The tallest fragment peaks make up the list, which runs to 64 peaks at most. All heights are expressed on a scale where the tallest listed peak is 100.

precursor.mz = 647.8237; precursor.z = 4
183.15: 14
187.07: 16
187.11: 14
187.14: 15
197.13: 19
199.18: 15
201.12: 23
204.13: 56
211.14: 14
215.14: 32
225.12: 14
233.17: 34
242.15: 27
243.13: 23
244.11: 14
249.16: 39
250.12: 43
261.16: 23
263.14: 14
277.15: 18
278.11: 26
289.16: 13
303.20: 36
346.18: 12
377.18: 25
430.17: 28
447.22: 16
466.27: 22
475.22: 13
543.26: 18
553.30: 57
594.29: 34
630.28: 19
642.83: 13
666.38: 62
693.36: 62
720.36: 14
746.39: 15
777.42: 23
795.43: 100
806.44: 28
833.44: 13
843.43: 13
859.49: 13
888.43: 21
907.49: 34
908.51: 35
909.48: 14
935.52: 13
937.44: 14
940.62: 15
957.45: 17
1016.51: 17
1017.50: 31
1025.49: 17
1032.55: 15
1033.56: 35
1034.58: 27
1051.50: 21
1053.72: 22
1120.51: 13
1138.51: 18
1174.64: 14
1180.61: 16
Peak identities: 204.13: y2; 303.20: y3; 466.27: y4; 553.30: y5; 277.15: y5(2+); 666.38: y6; 795.43: y7; 908.51: y8; 187.07: b2; 430.17: b4; 543.26: b5; 1025.49: b8; 187.11: y2-NH3; 225.12: y4-NH3(2+); 777.42: y7-H2O; 888.43: b15-H2O(2+)
Proposed peptide: ADWGLYYRPIEDNSLEISYVGK
Est. probability: 50%
Next best: ADWGLYYRPIEDNSLELSYVGK (50%)
Observed mass: 2587.266 Da

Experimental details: Source species: Maribacter sp. MAR_2009_72. Sample details: strain: MAR_2009_72 (DSM 29384); material: cells; medium: HaHa_100V with 0.3 g/L casamino acids; treatment: galactose; dose: 2 g/L; time: harvest at OD600 0.25. Proteins were digested with trypsin. Fragmentation by HCD; spectra measured on Q Exactive HF.